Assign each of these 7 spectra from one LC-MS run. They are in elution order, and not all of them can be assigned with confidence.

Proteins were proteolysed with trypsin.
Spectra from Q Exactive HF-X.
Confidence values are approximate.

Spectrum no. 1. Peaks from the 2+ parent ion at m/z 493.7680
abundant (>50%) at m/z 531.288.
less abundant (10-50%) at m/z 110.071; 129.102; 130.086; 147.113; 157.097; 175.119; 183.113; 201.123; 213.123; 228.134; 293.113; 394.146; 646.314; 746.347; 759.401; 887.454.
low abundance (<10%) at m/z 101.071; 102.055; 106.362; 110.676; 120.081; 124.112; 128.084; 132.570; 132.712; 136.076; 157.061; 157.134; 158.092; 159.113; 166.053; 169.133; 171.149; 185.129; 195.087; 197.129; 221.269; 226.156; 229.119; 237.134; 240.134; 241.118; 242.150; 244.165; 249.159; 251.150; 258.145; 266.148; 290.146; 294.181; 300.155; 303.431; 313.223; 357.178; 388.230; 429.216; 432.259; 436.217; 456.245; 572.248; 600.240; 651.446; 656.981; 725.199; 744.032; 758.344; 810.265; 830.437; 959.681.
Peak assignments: a2 (129.102), b2 (157.097), AL-CO internal (157.134), y1-NH3 (158.092), y1 (175.119), AL internal (185.129), LD-CO internal (201.123), b3 (228.134), LD internal (229.119), GAL internal (242.150), y5++ (266.148), ALD internal (300.155), GALD internal (357.178), b5 (456.245), y5 (531.288), y6 (646.314), y7 (759.401), y8 (830.437), y9 (887.454)
Call: VGALDPTASR
Probability: 0.99
Could also be: none close

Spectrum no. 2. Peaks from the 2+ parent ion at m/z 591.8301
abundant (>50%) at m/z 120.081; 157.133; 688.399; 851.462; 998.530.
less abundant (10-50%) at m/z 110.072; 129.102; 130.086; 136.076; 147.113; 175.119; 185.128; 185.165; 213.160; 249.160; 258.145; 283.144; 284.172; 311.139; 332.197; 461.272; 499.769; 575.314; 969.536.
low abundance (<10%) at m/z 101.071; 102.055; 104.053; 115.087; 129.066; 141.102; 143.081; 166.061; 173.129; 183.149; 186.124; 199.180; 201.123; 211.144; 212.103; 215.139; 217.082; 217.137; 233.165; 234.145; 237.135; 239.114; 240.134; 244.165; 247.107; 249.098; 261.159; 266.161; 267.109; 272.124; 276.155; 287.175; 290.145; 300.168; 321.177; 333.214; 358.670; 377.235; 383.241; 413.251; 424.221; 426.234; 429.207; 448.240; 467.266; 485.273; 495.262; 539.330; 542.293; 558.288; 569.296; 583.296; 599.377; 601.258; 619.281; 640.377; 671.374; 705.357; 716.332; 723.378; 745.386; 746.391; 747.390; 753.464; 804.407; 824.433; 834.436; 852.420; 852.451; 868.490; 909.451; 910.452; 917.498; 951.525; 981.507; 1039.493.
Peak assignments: imm. E (102.055), imm. F (120.081), y1-H2O (129.102), y1-NH3 (130.086), imm. Y (136.076), y1 (147.113), a2 (157.133), b2 (185.128), IF-CO internal (233.165), y2-H2O (258.145), IF internal (261.159), y2 (276.155), FY-CO internal (283.144), NK[Carbamidomethyl] internal (300.168), FY internal (311.139), b3 (332.197), INK[Carbamidomethyl] internal (413.251), IFY internal (424.221), y6++ (426.234), NK[Carbamidomethyl]E internal (429.207), y3 (461.272), a4 (467.266), b4 (495.262), y7++ (499.769), INK[Carbamidomethyl]E internal (542.293), y4-NH3 (558.288), y4 (575.314), y5-NH3 (671.374), y5 (688.399), b6-NH3 (705.357), y6-NH3 (834.436), y6 (851.462), y7-NH3 (981.507), y7 (998.530)
Call: AIFYINK[Carbamidomethyl]EK
Probability: 0.75
Could also be: anything else (prob. 0.25)

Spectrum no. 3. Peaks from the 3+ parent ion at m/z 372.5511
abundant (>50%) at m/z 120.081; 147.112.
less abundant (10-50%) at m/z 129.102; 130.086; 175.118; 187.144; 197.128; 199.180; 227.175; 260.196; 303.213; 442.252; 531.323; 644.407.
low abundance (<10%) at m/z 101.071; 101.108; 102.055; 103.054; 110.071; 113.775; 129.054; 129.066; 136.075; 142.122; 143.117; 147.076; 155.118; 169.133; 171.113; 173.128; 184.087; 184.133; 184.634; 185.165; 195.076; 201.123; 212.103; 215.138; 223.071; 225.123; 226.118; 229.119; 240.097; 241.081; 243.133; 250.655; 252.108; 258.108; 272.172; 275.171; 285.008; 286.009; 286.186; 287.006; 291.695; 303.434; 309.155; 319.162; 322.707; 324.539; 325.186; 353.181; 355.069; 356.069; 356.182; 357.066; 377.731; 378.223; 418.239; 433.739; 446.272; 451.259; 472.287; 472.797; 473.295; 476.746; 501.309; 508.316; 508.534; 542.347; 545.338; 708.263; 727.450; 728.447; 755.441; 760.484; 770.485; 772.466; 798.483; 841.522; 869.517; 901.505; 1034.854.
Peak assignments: imm. Q (101.071), imm. K (101.108), imm. E (102.055), y1 (175.118), a2 (187.144), b2-H2O (197.128), b2 (215.138), y2-NH3 (286.186), y2 (303.213), y5++ (322.707), y6-H2O++ (377.731), y6-NH3++ (378.223), y3 (418.239), y7-H2O++ (442.252), y7++ (451.259), y4 (531.323), y5 (644.407), y6-NH3 (755.441), y6 (772.466), y7 (901.505)
Call: TIEQLLDKR
Probability: 0.99
Could also be: none close

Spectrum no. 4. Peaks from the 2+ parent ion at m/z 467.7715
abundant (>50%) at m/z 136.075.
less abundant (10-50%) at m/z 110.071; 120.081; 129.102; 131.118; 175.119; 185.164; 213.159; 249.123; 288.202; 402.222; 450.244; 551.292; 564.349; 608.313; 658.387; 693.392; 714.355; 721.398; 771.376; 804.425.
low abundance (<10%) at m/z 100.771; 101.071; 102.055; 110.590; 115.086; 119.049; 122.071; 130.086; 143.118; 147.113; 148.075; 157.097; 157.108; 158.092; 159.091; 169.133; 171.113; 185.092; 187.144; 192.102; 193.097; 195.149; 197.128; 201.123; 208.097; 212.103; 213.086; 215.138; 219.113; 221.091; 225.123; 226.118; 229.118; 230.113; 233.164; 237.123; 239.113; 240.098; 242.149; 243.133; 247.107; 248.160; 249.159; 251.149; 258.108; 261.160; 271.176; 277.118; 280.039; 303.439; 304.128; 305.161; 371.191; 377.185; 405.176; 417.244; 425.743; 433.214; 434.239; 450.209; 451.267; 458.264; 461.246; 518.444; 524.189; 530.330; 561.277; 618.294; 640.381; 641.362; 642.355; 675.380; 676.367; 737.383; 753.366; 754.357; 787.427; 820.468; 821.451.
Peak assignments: imm. Q (101.071), imm. E (102.055), imm. Y (136.075), y1-H2O (157.108), y1-NH3 (158.092), y1 (175.119), b2-NH3 (225.123), b2 (242.149), y2-NH3 (271.176), y2 (288.202), b3 (371.191), y6-H2O++ (402.222), y3-NH3 (434.239), y3 (451.267), y4 (564.349), y5-H2O (675.380), y5-NH3 (676.367), y5 (693.392), y6-NH3 (804.425), y6 (821.451)
Call: LQELYLR
Probability: 0.50
Could also be: IQELYIR (prob. 0.50)
I/L variants: identical fragment masses.

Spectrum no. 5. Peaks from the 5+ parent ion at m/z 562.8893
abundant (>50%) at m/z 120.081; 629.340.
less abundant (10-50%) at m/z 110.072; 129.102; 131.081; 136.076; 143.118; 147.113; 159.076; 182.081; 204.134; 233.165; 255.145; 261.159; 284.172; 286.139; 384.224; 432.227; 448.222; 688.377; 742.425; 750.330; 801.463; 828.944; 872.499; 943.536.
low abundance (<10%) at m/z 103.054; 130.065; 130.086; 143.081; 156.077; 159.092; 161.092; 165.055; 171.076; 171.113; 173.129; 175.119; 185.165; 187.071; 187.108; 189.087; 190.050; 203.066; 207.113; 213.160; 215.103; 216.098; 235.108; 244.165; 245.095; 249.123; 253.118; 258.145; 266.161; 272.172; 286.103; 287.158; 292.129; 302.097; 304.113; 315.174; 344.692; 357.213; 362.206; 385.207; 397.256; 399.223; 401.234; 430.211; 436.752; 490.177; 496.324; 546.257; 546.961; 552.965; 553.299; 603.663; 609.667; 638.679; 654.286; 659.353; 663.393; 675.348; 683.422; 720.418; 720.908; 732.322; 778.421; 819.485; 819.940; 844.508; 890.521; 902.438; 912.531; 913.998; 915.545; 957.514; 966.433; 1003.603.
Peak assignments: imm. H (110.072), imm. F (120.081), y1-H2O (129.102), y1-NH3 (130.086), y1 (147.113), a2 (233.165), SGI internal (258.145), b2 (261.159), y2-H2O (266.161), y2 (284.172), TSD-H2O internal (286.103), FSG internal (292.129), DAD internal (302.097), TSD internal (304.113), b3 (362.206), y3 (397.256), y4 (496.324), b5-H2O (546.257), y14+++ (552.965), y14+++ isotope (553.299), y16+++ (609.667), y17+++ (638.679), y11++ (663.393), y6 (720.418), y12++ (720.908), b7-H2O (732.322), b7 (750.330), y13++ (778.421), y7 (819.485), y14-H2O++ (819.940), y14++ (828.944), y8 (890.521), y16++ (913.998), y17++ (957.514), y9 (1003.603)
Call: IFTSDADFSGITDDHK[Carbamidomethyl]LAVSHVIHK
Probability: 0.40
Could also be: IFTSDADFSGITDDH[Carbamidomethyl]KLAVSHVIHK (prob. 0.35); anything else (prob. 0.25)
Same sequence; the site is what is uncertain.

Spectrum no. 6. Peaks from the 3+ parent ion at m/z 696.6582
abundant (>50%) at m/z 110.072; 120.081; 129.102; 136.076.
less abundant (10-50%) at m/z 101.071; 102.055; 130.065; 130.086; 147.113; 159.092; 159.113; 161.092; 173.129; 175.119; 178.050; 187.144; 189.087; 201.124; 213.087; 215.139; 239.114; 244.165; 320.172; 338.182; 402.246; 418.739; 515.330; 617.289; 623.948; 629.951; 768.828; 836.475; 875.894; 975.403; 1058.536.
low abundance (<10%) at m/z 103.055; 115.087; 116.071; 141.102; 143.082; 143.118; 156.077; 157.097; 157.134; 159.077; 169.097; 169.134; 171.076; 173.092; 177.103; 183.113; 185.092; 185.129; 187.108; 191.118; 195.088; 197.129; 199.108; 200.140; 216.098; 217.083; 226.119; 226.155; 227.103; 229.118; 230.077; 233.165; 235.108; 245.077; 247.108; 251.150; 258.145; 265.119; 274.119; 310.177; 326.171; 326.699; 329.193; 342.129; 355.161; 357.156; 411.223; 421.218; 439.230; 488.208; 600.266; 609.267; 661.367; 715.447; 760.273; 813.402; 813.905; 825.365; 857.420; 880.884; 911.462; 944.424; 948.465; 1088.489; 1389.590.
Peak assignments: imm. E (102.055), imm. H (110.072), imm. F (120.081), y1-H2O (129.102), y1-NH3 (130.086), imm. Y (136.076), y1 (147.113), imm. W (159.092), a2 (161.092), b2-H2O (171.076), b2 (189.087), PAG internal (226.119), y2 (310.177), PAGE internal (355.161), b3-H2O (357.156), y3 (411.223), y5 (661.367), y15++ (857.420), y7 (911.462), y8 (1058.536)
Call: TSWSPAGEN[Deamidated]VFSYHITYK
Probability: 0.80
Could also be: TSWSPAGENVFSYHITYK with an M+1 precursor (prob. 0.05); anything else (prob. 0.15)
The extra dalton could be deamidation or an isotope peak.

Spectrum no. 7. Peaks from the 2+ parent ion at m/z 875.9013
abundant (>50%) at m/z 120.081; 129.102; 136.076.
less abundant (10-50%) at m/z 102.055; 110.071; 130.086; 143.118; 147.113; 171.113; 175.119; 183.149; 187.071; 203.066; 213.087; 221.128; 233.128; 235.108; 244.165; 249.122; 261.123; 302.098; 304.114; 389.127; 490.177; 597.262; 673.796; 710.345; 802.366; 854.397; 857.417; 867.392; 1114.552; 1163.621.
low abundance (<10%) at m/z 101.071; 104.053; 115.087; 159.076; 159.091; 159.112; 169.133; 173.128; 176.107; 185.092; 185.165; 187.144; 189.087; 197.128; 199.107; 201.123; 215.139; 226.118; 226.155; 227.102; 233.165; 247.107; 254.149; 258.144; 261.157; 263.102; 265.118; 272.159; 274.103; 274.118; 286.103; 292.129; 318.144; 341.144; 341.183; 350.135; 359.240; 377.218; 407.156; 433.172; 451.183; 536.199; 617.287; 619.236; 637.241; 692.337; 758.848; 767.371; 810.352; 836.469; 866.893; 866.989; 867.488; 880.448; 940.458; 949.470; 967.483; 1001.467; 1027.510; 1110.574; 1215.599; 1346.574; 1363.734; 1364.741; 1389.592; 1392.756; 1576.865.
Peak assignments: imm. H (110.071), imm. F (120.081), y1-H2O (129.102), y1-NH3 (130.086), y1 (147.113), a2 (233.165), GIT-H2O internal (254.149), SGI internal (258.144), b2 (261.157), GIT internal (272.159), SDA internal (274.103), FSG-H2O internal (274.118), TSD-H2O internal (286.103), FSG internal (292.129), DAD internal (302.098), TSD internal (304.114), DFS internal (350.135), SDAD internal (389.127), DFSG internal (407.156), FTSD internal (451.183), y5 (597.262), b6-H2O (617.287), y6-H2O (692.337), y6 (710.345), y7 (767.371), y15-H2O++ (810.352), y8 (854.397), precursor-H2O++ (866.893), precursor-NH3++ (867.392), y9 (1001.467), y13 (1389.592)
Call: IFTSDADFSGITN[Ammonia-loss]DHK
Probability: 0.70
Could also be: anything else (prob. 0.30)